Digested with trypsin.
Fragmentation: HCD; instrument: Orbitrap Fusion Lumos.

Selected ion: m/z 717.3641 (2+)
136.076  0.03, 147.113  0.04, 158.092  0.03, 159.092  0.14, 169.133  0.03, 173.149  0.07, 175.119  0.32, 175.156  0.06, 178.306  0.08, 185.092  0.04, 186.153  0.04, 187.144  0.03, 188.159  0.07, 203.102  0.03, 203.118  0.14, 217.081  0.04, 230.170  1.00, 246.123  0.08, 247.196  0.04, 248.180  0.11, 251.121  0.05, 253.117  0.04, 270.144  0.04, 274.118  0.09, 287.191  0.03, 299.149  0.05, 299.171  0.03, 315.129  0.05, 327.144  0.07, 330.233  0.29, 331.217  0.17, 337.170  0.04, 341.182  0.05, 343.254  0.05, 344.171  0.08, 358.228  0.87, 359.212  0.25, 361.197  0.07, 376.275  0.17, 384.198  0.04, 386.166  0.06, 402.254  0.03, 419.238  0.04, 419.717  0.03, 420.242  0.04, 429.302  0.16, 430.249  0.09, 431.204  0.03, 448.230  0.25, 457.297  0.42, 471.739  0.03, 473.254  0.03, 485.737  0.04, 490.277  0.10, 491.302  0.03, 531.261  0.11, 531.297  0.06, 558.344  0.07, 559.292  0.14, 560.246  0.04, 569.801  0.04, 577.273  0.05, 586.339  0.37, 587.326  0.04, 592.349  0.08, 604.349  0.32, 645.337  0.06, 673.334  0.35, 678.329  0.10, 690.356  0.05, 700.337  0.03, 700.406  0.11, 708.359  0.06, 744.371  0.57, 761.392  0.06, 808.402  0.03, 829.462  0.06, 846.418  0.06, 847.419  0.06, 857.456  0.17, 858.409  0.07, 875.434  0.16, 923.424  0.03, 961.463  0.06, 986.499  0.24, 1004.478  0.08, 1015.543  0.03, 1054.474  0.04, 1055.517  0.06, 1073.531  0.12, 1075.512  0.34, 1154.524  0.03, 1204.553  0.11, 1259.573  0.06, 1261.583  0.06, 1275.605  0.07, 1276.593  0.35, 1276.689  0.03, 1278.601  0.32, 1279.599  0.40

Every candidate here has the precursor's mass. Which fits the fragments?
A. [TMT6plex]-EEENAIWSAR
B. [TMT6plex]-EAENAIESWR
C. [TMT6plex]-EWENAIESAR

B, i.e. [TMT6plex]-EAENAIESWR. How many b and y ions match? 3 for A, 17 for B and 3 for C.

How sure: near certain
Ion assignments: 158.09 is y1-NH3, 159.09 is Imm-W, 175.12 is y1, 230.17 is tag ion, 299.17 is internal NAI, 315.13 is internal AEN, 331.22 is a1, 337.17 is y5-NH3(2+), 344.17 is y2-NH3, 359.21 is b1, 361.20 is y2, 386.17 is internal AENA, 402.25 is a2, 430.25 is b2, 431.20 is y3-NH3, 448.23 is y3, 531.30 is a3, 559.29 is b3, 560.25 is y4-NH3, 577.27 is y4, 645.34 is a4, 673.33 is b4, 690.36 is y5, 708.36 is parent-H2O(2+), 744.37 is b5, 761.39 is y6, 829.46 is a6, 857.46 is b6, 858.41 is y7-NH3, 875.43 is y7, 986.50 is b7, 1004.48 is y8, 1055.52 is b8-H2O, 1073.53 is b8, 1075.51 is y9